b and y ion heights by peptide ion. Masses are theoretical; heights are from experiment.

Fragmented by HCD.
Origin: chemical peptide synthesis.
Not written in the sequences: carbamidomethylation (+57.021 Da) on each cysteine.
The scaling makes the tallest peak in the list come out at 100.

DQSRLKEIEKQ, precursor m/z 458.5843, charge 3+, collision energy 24
147.076 46 y1
244.093 20 b2
259.153 2 y4^2+
275.171 10 y2
323.674 2 y5^2+
364.706 13 b6^2+
387.721 3 y6^2+
404.214 10 y3
429.227 23 b7^2+
485.769 7 b8^2+
487.226 4 b4
517.298 13 y4
522.314 4 y8^2+
550.291 12 b9^2+
565.830 84 y9^2+
600.310 9 b5
614.338 100 b10^2+
629.859 4 y10^2+
646.341 23 y5
728.405 12 b6
857.448 2 b7
970.532 2 b8
1099.574 4 b9

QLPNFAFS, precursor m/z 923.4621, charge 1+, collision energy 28
242.150 7 b2
253.118 5 y2
471.224 8 y4
600.314 9 b5
671.351 11 b6
682.320 100 y6
818.420 13 b7

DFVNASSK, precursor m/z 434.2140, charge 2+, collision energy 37
147.113 54 y1
234.145 92 y2
263.103 54 b2
303.166 17 y6^2+
321.177 100 y3
392.214 60 y4
506.257 98 y5
605.325 79 y6

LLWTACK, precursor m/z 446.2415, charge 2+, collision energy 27
147.113 2 y1
227.175 19 b2
307.143 12 y2
333.157 5 y5^2+
378.181 16 y3
389.699 2 y6^2+
479.228 27 y4
665.308 100 y5
778.392 16 y6

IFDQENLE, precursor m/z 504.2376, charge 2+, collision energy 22
148.060 100 y1
261.145 28 y2
375.187 4 y3
376.187 7 b3
504.230 46 y4
633.288 14 b5
747.331 72 b6
860.415 47 b7

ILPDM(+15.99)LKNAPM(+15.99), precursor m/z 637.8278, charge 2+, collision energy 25
227.175 6 b2
263.106 10 y2
524.744 100 y9^2+
576.281 1 y5
581.286 6 y10^2+
689.365 2 y6
836.400 2 y7
951.427 2 y8
1012.550 4 b9
1048.480 17 y9

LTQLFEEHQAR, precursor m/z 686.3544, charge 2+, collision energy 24
175.119 9 y1
215.139 10 b2
246.156 10 y2
343.198 40 b3
374.215 14 y3
456.282 23 b4
458.717 4 y7^2+
511.274 24 y4
515.259 9 y8^2+
579.289 64 y9^2+
603.350 6 b5
629.812 64 y10^2+
640.316 28 y5
732.393 4 b6
769.359 53 y6
861.435 4 b7
916.427 100 y7
998.494 8 b8
1029.511 51 y8
1126.553 8 b9
1157.570 21 y9
1197.590 5 b10
1258.617 2 y10

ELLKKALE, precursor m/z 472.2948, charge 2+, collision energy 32
148.060 100 y1
243.134 54 b2
261.145 37 y2
294.689 3 y5^2+
332.182 3 y3
342.226 5 b6^2+
351.231 36 y6^2+
398.768 19 b7^2+
407.773 46 y7^2+
460.277 71 y4
588.372 92 y5
612.408 5 b5
683.445 24 b6
701.456 76 y6
796.529 10 b7
814.540 5 y7

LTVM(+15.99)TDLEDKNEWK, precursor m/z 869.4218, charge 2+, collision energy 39
147.113 74 y1
215.139 100 b2
314.207 19 b3
333.192 100 y2
462.235 19 y3
531.267 6 y8^2+
576.278 54 y4
704.373 61 y5
819.400 54 y6
948.442 39 y7
1061.526 39 y8
1176.553 26 y9
1277.601 30 y10

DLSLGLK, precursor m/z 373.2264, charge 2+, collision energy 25
147.113 6 y1
229.118 14 b2
260.197 3 y2
315.713 2 y6^2+
316.150 2 b3
317.218 14 y3
430.302 10 y4
517.334 100 y5
630.419 2 y6